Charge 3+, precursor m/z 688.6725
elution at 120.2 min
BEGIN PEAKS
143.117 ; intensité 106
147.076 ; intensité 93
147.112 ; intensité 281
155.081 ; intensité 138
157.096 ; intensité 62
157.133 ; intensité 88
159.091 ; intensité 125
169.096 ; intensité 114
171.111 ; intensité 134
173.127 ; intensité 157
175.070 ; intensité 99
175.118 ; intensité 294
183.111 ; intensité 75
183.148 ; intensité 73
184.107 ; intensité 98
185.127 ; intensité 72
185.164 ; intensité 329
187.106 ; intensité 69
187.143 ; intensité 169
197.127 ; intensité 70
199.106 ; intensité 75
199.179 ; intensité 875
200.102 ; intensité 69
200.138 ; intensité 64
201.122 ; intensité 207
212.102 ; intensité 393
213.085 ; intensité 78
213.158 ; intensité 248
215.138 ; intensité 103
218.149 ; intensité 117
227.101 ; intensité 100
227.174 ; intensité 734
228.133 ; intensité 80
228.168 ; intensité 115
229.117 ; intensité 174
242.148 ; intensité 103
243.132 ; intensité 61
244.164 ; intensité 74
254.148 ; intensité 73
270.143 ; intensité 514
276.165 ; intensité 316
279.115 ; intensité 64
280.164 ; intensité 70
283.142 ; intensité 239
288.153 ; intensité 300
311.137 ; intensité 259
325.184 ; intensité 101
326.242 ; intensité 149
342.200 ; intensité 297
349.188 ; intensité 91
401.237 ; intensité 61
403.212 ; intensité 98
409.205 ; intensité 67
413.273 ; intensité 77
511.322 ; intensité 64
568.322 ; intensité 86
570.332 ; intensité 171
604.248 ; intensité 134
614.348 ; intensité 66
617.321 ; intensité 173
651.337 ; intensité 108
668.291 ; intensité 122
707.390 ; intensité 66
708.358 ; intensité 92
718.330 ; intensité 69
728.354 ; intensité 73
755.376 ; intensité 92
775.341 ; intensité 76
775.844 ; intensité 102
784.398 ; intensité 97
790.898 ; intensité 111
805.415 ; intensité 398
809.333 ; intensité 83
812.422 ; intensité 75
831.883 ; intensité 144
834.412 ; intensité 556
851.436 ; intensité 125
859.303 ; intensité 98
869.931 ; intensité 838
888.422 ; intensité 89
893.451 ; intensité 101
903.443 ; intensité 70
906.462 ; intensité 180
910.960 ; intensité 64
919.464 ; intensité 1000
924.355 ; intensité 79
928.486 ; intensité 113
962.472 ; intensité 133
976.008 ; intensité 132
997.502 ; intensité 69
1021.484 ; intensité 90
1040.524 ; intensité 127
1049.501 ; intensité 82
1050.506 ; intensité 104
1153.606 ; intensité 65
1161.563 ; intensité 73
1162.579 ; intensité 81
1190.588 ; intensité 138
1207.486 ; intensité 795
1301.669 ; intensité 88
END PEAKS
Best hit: SSILLDVKPWDDETDMAK selected as M+1
Estimated confidence: 90%
Elemental formula: C90H143N21O32S
Theoretical neutral mass: 2061.9929 Da
Precursor neutral mass: 2062.996 Da (M+1 peak)
Ions assigned:
m/z 147.076: a2+
m/z 147.112: y1+
m/z 159.091: imm W
m/z 175.070: b2+
m/z 200.138: y2-H2O+
m/z 201.122: y2-NH3+
m/z 218.149: y2+
m/z 270.143: b3-H2O+
m/z 288.153: b3+
m/z 342.200: int LLD
m/z 349.188: y3+
m/z 401.237: b4+
m/z 604.248: y10++
m/z 668.291: y11++
m/z 775.341: y13++
m/z 775.844: y13++ M+1
m/z 809.333: y7+
m/z 831.883: y14++
m/z 888.422: y15++
m/z 924.355: y8+
m/z 1207.486: y10+

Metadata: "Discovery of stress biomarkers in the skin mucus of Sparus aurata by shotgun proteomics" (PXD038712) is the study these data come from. The sample was obtained from Sparus aurata. Sample conditions: material: skin mucus; treatment: hypoxia. Digestion protease: trypsin. Run on Q Exactive.